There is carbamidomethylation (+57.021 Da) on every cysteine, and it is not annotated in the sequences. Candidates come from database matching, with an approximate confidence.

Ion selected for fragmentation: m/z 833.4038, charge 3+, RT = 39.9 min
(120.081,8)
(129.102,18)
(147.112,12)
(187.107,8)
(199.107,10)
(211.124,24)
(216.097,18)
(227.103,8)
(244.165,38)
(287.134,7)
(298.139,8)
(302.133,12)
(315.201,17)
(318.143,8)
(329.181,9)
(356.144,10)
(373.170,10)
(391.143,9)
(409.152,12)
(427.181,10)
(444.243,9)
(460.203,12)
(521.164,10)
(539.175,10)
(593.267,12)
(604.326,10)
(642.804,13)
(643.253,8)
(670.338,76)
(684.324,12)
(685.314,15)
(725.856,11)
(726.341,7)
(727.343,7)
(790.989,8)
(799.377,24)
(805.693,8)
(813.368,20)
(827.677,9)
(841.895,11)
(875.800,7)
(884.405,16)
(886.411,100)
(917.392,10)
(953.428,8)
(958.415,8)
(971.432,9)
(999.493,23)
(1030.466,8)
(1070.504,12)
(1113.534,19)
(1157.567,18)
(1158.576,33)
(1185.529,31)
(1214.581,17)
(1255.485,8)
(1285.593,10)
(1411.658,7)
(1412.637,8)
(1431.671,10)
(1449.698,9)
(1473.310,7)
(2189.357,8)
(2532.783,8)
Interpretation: SKDEPQGAASVDVTNLSEPEEAPK
Conf.: firm
Competing matches: none
Mods: none
Chemical formula: C104H168N28O43
Precursor mass error: +3.0 ppm
Cleavages seen: 17 of 23
Source protein: Sorting nexin-2 (LOC116297462, A0A6P8IA27)
Measured neutral mass: 2497.190 Da
Fragment assignments: 886.411 = y_8 | 670.338 = y_6 | 244.165 = y_2 | 1185.529 = b_12 | 799.377 = y_7 | 999.493 = y_9 | 813.368 = b_8 | 1113.534 = y_10 | 129.102 = y_1-H2O | 216.097 = int TN | 1214.581 = y_11 | 315.201 = y_3 | 884.405 = b_9 | 685.314 = b_6 | 642.804 = b_13^2 | 1070.504 = b_11 | 593.267 = b_12^2 | 147.112 = y_1 | 460.203 = b_4 | 684.324 = b_14-H2O^2 | 302.133 = int SVD | 841.895 = b_17-NH3^2 | 356.144 = int EPE | 427.181 = int PEEA | 373.170 = int KDE | 199.107 = b_2-NH3 | 971.432 = b_10 | 329.181 = int TNL | 444.243 = y_4 | 187.107 = int SV | 298.139 = int EAP | 953.428 = b_10-H2O | 227.103 = int EP | 287.134 = int GAAS | 1411.658 = y_13-NH3

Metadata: The sample was prepared from Actinia fragacea. Experimental condition: material: nematocysts; extract: SDT buffer protein extract, trypsin digest. The protein sample was treated with trypsin for digestion. Mass spectrometer used: Q Exactive HF.